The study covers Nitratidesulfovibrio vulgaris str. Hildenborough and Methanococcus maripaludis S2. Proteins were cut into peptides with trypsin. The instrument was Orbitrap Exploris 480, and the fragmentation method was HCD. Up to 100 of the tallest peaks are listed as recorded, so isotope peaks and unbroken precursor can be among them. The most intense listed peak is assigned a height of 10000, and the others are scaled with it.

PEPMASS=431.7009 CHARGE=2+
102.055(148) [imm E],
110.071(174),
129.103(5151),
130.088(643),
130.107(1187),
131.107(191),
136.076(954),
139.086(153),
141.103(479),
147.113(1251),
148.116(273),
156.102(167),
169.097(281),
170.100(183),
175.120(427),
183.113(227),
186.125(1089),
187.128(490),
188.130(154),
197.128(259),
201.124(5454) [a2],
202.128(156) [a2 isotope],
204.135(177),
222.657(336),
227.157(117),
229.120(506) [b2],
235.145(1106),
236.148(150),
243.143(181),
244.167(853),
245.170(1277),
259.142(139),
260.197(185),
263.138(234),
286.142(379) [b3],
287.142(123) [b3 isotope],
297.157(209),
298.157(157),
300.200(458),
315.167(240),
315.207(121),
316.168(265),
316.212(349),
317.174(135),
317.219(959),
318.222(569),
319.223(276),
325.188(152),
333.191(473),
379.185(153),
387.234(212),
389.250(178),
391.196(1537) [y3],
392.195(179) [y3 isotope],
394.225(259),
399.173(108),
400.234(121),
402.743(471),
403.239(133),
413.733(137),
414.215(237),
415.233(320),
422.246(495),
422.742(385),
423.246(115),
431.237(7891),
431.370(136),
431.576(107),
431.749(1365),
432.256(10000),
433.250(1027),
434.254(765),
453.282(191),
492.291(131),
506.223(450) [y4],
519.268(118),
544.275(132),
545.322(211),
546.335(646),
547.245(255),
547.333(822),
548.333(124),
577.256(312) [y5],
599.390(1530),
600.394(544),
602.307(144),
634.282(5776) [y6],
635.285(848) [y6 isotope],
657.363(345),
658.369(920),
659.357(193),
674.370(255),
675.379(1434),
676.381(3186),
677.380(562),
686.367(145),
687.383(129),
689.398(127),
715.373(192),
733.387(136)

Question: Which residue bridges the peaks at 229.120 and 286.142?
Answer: Measured gap 57.022 versus residue mass 57.021: a match to glycine (G).

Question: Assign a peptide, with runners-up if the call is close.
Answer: DIGADERS
Confidence: 99%